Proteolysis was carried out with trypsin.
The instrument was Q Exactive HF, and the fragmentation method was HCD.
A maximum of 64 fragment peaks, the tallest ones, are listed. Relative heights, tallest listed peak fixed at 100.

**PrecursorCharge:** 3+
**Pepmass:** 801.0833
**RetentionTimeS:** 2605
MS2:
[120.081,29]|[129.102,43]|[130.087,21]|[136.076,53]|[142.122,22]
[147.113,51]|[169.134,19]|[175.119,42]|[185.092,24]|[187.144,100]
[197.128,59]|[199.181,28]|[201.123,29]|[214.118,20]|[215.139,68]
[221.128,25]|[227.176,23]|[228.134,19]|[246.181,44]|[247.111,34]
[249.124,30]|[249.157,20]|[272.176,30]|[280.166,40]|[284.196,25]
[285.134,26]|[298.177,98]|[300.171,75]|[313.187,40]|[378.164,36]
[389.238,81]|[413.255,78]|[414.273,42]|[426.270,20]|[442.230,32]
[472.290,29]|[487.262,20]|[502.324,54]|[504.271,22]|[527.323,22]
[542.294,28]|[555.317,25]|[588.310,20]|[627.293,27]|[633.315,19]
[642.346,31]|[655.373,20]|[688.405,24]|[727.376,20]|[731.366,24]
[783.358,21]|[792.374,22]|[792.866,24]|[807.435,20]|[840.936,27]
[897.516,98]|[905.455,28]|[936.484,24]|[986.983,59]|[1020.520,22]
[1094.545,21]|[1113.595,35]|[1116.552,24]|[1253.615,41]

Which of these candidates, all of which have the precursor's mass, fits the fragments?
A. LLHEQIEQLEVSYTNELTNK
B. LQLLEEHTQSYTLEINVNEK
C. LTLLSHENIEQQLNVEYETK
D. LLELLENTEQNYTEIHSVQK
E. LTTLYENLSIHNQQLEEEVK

It is E, LTTLYENLSIHNQQLEEEVK.

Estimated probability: 99%
Identified fragments:
187.144,a2
298.177,b3-H2O
215.139,b2
986.983,y16²⁺
197.128,b2-H2O
136.076,Imm-Y
147.113,y1
246.181,y2
129.102,y1-H2O
1253.615,y10
905.455,y15²⁺
840.936,y14²⁺
1116.552,y9
504.271,y4
130.087,y1-NH3
727.376,y12²⁺
633.315,y5